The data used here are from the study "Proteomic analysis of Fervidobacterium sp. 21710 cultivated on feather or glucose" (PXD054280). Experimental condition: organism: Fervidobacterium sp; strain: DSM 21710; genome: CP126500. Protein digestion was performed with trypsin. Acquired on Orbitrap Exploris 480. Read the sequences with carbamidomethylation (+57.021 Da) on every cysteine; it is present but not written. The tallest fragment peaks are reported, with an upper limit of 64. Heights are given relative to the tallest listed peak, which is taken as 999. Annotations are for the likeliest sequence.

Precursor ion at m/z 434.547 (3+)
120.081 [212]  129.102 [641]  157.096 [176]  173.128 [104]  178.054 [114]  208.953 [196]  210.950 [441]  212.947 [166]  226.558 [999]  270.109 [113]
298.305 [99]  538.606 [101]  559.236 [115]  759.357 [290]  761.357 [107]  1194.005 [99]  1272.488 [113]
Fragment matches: 559.236: y_4, 759.357: y_6, 157.096: b_2, 129.102: a_2
Possible peptides:
1. GVDATVTVCHSR	0.90
Mods: only the fixed ones; Formula: C52H88N18O19S; Share of listed intensity explained: 30%; Bond coverage: 3 of 11; Measured neutral mass: 1300.619 Da